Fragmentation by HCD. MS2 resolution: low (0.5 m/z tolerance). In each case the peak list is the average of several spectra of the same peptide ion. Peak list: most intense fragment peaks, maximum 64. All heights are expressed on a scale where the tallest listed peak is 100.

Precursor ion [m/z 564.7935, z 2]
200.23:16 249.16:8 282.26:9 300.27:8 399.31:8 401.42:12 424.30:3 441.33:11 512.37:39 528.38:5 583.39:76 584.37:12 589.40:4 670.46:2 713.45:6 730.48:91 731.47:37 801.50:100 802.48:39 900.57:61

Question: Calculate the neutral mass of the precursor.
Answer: In daltons, 1127.572, from (m/z − 1.00728) × 2.

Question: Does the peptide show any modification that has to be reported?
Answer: No, none to report.

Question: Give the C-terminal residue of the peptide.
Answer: That is arginine (R).

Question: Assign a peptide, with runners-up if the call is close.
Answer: EVVAFAAEHR
Confidence: almost certain

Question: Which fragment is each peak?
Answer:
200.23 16 ?
249.16 8 ?
282.26 9 ?
300.27 8 a3
399.31 8 b4
401.42 12 y7^2+
424.30 3 y3-NH3
441.33 11 y3
512.37 39 y4
528.38 5 b5-H2O
583.39 76 y5
584.37 12 y5 iso1
589.40 4 a6
670.46 2 b7-H2O
713.45 6 y6-NH3
730.48 91 y6
731.47 37 y6 iso1
801.50 100 y7
802.48 39 y7 iso1
900.57 61 y8

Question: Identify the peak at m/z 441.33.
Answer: For m/z 441.33, the assignment is y3: the last 3 residues (EHR), charge 1+.

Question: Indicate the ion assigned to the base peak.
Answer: Ion: y7. m/z: 801.50. Corresponds to the last 7 residues (AFAAEHR), charge 1+.

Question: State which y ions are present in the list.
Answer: y3, y4, y5, y6, y7 and y8.

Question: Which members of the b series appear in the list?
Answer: b4.